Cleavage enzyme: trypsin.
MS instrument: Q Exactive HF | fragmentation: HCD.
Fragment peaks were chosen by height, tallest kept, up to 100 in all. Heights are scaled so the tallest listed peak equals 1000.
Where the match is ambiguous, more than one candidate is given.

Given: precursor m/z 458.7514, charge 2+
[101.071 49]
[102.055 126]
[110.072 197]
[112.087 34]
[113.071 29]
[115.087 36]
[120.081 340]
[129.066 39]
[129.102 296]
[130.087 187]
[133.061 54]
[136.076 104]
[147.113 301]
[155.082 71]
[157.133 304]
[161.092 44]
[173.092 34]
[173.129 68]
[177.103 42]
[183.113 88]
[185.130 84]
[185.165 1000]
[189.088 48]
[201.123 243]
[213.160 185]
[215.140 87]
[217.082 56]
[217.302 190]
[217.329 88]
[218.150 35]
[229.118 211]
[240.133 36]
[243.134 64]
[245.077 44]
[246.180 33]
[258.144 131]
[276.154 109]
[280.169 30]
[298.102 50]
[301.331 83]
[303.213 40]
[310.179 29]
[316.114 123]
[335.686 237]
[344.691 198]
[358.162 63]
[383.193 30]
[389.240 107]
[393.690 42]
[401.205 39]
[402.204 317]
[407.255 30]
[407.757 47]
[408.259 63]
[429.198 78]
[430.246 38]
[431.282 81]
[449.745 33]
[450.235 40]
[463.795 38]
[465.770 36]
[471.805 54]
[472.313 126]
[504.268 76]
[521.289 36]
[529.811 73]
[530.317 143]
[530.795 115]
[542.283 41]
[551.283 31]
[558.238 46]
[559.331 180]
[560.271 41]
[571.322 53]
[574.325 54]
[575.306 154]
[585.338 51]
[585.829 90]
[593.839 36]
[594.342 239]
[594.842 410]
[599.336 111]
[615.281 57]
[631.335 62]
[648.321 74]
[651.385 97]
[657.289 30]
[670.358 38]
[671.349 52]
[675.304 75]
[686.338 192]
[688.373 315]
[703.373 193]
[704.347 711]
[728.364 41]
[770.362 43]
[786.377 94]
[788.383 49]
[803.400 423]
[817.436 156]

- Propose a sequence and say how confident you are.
  VIEADLEK
How sure: 0.98
Close rivals: nothing close

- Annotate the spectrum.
  102.06 imm E, 129.10 y1-H2O, 130.09 y1-NH3, 147.11 y1, 185.17 a2, 213.16 b2, 258.14 y2-H2O, 276.15 y2, 298.10 EAD-H2O internal, 316.11 EAD internal, 358.16 DLE internal, 389.24 y3, 429.20 IEAD internal, 449.75 parent-H2O^2+, 450.24 parent-NH3^2+, 504.27 y4, 575.31 y5, 686.34 y6-H2O, 704.35 y6, 817.44 y7

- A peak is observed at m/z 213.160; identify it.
  Assignment for m/z 213.160: b2, i.e. the first 2 residues (VI), charge 1+.